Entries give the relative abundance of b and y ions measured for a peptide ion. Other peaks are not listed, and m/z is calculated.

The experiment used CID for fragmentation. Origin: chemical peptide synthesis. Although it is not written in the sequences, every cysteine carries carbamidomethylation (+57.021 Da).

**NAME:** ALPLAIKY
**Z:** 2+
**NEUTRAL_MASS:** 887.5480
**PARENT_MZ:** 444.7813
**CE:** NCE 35
|MZ|I|annotation|
|:---|:---|:---|
|182.081|100|y1|
|185.128|80|b2|
|310.176|30|y2|
|352.721|1000|y6²⁺|
|354.244|40|b7²⁺|
|395.265|10|b4|
|423.260|20|y3|
|466.302|20|b5|
|494.297|20|y4|
|579.386|80|b6|
|704.434|270|y6|
|707.481|190|b7|

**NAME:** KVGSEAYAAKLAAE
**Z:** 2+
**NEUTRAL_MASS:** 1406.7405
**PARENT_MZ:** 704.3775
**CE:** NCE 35
|MZ|I|annotation|
|:---|:---|:---|
|219.098|22|y2|
|228.171|33|b2|
|285.192|33|b3|
|290.135|67|y3|
|337.198|22|y7²⁺|
|368.187|22|b7²⁺|
|372.224|33|b4|
|439.224|33|b9²⁺|
|454.248|22|y9²⁺|
|501.267|256|b5|
|503.272|200|b10²⁺|
|518.769|56|y10²⁺|
|531.314|44|y5|
|559.814|544|b11²⁺|
|562.285|78|y11²⁺|
|572.304|122|b6|
|590.796|44|y12²⁺|
|595.332|556|b12²⁺|
|602.351|389|y6|
|630.851|67|b13²⁺|
|640.330|222|y13²⁺|
|673.388|355|y7|
|735.367|489|b7|
|806.404|1000|b8|
|836.451|22|y8|
|877.441|44|b9|
|907.488|367|y9|
|1005.536|111|b10|
|1036.531|111|y10|
|1118.620|411|b11|
|1123.563|78|y11|
|1180.584|556|y12|
|1189.658|233|b12|
|1279.653|322|y13|

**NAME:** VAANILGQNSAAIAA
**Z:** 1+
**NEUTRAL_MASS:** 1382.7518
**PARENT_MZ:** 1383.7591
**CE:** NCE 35
|MZ|I|annotation|
|:---|:---|:---|
|767.441|40|b8|
|802.405|30|y9|
|881.484|60|b9|
|915.489|30|y10|
|968.516|40|b10|
|1028.573|10|y11|
|1039.553|110|b11|
|1110.590|260|b12|
|1142.616|20|y12|
|1213.654|30|y13|
|1223.674|1000|b13|
|1294.711|550|b14|

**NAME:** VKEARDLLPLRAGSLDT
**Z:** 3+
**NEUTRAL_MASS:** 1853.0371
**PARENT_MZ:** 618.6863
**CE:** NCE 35
|MZ|I|annotation|
|:---|:---|:---|
|228.171|10|b2|
|235.092|20|y2|
|350.193|20|b6²⁺|
|357.213|10|b3|
|406.735|70|b7²⁺|
|463.277|450|b8²⁺|
|465.256|280|y9²⁺|
|511.803|40|b9²⁺|
|521.798|30|y10²⁺|
|563.267|30|y6|
|568.345|30|b10²⁺|
|578.340|20|y11²⁺|
|584.352|30|b5|
|646.396|50|b11²⁺|
|681.914|30|b12²⁺|
|699.378|30|b6|
|710.425|30|b13²⁺|
|713.904|20|y13²⁺|
|719.368|30|y7|
|749.423|20|y14²⁺|
|753.941|50|b14²⁺|
|810.483|520|b15²⁺|
|812.462|90|b7|
|813.944|350|y15²⁺|
|832.452|30|y8|
|867.997|1000|b16²⁺|
|877.992|20|y16²⁺|
|925.547|200|b8|
|929.505|320|y9|

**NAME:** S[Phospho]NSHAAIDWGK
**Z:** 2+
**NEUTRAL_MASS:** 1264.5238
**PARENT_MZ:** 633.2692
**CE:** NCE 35
|MZ|I|annotation|
|:---|:---|:---|
|204.134|30|y2|
|282.049|10|b2|
|289.092|20|b5²⁺|
|324.611|10|b6²⁺|
|345.184|10|y6²⁺|
|369.081|20|b3|
|380.703|50|y7²⁺|
|390.214|1000|y3|
|449.233|160|y8²⁺|
|492.749|100|y9²⁺|
|505.241|360|y4|
|506.139|90|b4|
|531.706|50|b9²⁺|
|549.770|370|y10²⁺|
|560.216|90|b10²⁺|
|577.177|370|b5|
|618.325|280|y5|
|648.214|90|b6|
|689.362|220|y6|
|760.399|290|y7|
|761.298|230|b7|
|876.325|400|b8|
|897.458|60|y8|
|984.490|20|y9|
|1062.404|60|b9|
|1119.426|70|b10|

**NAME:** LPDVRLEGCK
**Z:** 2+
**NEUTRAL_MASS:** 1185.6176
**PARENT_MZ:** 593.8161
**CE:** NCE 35
|MZ|I|annotation|
|:---|:---|:---|
|211.144|20|b2|
|307.143|20|y2|
|326.171|110|b3|
|364.165|190|y3|
|425.239|10|b4|
|431.234|1000|y7²⁺|
|488.748|390|y8²⁺|
|493.208|40|y4|
|520.763|40|b9²⁺|
|537.274|970|y9²⁺|
|581.341|80|b5|
|606.292|50|y5|
|694.425|40|b6|
|762.393|60|y6|
|823.467|230|b7|
|861.461|230|y7|
|880.489|40|b8|
|976.488|120|y8|
|1040.519|100|b9|
|1073.541|40|y9|

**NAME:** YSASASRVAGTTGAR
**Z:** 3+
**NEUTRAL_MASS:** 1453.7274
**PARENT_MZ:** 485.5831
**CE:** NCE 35
|MZ|I|annotation|
|:---|:---|:---|
|175.119|10|y1|
|251.103|160|b2|
|303.178|40|y3|
|322.140|10|b3|
|362.175|20|b7²⁺|
|404.225|30|y4|
|409.172|30|b4|
|411.709|60|b8²⁺|
|444.754|20|y9²⁺|
|447.227|90|b9²⁺|
|505.273|20|y5|
|523.789|120|y11²⁺|
|526.262|20|b11²⁺|
|562.294|150|y6|
|567.241|230|b6|
|576.786|30|b12²⁺|
|602.823|1000|y13²⁺|
|633.331|70|y7|
|646.339|280|y14²⁺|
|732.400|10|y8|